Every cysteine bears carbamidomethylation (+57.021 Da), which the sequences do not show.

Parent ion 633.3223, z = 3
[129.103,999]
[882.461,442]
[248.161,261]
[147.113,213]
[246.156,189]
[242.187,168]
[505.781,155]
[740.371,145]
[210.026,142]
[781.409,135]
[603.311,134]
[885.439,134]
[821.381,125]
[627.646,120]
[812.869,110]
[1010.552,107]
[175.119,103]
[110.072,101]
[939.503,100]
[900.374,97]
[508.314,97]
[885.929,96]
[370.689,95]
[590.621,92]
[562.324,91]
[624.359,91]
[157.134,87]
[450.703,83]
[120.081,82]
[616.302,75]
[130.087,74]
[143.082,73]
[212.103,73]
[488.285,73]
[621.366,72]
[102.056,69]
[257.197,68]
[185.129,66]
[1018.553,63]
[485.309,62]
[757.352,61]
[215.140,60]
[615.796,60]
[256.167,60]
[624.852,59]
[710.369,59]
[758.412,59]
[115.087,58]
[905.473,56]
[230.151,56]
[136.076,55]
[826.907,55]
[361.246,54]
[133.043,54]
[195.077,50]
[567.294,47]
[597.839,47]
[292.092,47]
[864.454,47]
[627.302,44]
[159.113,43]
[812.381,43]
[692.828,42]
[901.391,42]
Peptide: KKQELEEICHDLEAR
Assignment confidence: 99%
Mods: only the fixed ones
Elemental formula: C79H132N24O28S
Calculated monoisotopic mass: 1896.9364 Da
Protein: Myosin-9 (MYH9, P35579)
Position in protein: 909-923
Organism: Homo sapiens
Precursor neutral mass: 1896.945 Da
Stretches of unproven order: L5-I8, L12-E13
Annotated peaks: 129.10 (b2^2+); 246.16 (y2); 740.37 (y6); 603.31 (y5); 821.38 (y13^2+); 627.65 (parent-NH3^3+); 812.87 (y13-NH3^2+); 175.12 (y1); 110.07 (immonium H); 370.69 (y6^2+); 590.62 (y14^3+); 450.70 (y7^2+); 488.29 (y4); 102.06 (immonium E); 257.20 (b2); 757.35 (y12^2+); 826.91 (b13^2+); 133.04 (immonium C(cam)); 812.38 (y13-H2O^2+); 692.83 (y11^2+)

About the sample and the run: Biological source: Homo sapiens. Recorded for this sample: strain: HUVEC; material: endothelial cell lysate immunoprecipitate; treatment: untreated; time: 0 min; method: nanoLC-MS/MS Q Exactive, label-free DDA. Fragment ions were generated by HCD.